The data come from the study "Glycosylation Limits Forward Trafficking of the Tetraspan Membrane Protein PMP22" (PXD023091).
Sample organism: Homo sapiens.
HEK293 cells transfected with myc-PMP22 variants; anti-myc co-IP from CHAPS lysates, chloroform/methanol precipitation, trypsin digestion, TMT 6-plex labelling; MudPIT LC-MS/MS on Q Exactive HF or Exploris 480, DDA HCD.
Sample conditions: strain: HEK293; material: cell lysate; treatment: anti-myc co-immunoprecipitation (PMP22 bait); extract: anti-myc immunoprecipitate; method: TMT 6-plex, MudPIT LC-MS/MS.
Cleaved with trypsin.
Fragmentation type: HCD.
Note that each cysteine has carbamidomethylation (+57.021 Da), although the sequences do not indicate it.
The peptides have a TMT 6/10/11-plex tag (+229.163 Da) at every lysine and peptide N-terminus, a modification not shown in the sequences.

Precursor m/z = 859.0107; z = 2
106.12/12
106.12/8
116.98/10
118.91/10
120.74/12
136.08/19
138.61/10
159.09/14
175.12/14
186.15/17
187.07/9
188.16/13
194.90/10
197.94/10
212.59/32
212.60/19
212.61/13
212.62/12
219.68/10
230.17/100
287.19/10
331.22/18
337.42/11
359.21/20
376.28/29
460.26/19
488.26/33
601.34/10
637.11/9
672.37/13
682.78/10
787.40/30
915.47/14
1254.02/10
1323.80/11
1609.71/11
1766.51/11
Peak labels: 376.28 y1 | 359.21 b1 | 488.26 b2 | 601.34 b3 | 672.37 b4 | 787.40 b5 | 915.47 b6 | 331.22 a1 | 460.26 a2 | 230.17 intact tag
First choice: EELADQVLTLK (0.99)
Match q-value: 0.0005; Measured neutral mass: 1716.007 Da